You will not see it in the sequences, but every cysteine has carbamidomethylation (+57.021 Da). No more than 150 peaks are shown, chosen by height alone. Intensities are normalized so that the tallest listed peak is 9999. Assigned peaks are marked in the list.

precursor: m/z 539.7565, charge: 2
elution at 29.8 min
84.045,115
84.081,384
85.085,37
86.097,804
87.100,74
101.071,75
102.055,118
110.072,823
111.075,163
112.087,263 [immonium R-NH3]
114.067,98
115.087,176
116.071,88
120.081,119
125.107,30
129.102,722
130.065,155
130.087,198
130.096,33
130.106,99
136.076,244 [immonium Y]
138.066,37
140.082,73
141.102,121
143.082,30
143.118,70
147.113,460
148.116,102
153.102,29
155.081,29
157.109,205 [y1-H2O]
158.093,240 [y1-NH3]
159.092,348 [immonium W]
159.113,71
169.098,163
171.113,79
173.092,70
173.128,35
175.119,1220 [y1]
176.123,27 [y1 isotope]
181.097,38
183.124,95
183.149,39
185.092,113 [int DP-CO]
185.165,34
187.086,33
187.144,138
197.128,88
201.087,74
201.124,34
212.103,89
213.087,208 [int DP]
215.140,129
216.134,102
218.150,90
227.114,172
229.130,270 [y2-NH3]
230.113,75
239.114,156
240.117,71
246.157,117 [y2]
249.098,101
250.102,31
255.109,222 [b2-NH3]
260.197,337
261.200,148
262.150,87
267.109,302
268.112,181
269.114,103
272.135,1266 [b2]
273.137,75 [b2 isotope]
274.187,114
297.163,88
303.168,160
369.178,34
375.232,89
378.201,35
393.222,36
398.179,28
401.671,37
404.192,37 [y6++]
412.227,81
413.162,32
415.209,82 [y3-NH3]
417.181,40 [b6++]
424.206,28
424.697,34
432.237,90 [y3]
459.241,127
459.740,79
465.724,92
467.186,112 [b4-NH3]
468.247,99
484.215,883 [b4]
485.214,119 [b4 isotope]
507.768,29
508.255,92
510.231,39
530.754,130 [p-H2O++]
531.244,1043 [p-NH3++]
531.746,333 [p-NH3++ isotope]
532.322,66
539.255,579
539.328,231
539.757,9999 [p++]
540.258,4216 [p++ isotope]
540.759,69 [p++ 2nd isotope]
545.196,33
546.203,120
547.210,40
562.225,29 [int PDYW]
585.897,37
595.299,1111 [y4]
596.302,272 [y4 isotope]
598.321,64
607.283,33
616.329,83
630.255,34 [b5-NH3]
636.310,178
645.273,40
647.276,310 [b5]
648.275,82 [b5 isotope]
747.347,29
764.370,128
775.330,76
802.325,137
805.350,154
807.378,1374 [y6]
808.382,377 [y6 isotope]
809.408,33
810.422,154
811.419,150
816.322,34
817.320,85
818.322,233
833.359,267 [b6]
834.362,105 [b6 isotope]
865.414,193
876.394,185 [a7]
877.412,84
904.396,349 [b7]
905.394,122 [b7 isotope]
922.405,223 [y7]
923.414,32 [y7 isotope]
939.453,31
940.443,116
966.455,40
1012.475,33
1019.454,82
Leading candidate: RDPDYWAR 0.99
Modifications: none
Elemental formula: C48H67N15O14
Monoisotopic mass: 1077.4992 Da
Explained intensity: 67%
Cleavages seen: 6 of 7
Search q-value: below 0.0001
Precursor neutral mass: 1077.498 Da
Order not shown by the fragments: P3-D4

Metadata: This sample is of Methylocystis hydrogenophila origin. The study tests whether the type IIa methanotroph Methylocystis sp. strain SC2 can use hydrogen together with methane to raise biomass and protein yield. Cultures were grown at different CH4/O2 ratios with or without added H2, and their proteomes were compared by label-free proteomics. Experimental condition: strain: SC2; material: cells. Peptides were generated by digestion with trypsin. MS/MS acquired on Q Exactive.